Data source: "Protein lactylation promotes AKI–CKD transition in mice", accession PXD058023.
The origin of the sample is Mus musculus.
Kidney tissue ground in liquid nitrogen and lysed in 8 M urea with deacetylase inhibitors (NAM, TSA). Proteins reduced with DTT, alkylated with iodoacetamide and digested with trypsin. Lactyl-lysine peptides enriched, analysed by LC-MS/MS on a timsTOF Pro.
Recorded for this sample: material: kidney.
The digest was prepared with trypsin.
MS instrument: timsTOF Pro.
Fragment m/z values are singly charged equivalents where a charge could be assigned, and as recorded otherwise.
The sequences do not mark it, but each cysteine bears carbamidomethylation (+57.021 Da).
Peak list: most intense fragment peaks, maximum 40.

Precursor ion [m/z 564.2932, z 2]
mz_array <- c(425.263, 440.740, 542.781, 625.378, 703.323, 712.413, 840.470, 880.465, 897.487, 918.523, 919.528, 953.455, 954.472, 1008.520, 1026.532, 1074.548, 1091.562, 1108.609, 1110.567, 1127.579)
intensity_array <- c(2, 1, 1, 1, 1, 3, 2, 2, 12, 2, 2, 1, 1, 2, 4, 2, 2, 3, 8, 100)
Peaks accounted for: 425.263 = y3 +LHR, 625.378 = y4 +K[Lactyl], 712.413 = y5 +S, 840.470 = y6 +Q, 897.487 = y7 +G, 1026.532 = y8 +E, 703.323 = b6, 953.455 = b8 +LH, 880.465 = y7-NH3, 440.740 = y7-NH3²⁺, 1008.520 = y8-H2O, 1127.579 = precursor
Best match: TEGQSK[Lactyl]LHR [0.90]
Modifications: lactylation on K6; Mass error: -1.1 ppm; Explained intensity: 86%; Bond coverage: 7 of 8; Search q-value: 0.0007; From protein: Required for meiotic nuclear division protein 1 homolog (Rmnd1, Q8CI78); Location: 277-285; Organism: Mus musculus; Measured neutral mass: 1126.572 Da; Residues whose order the peaks leave open: L7-H8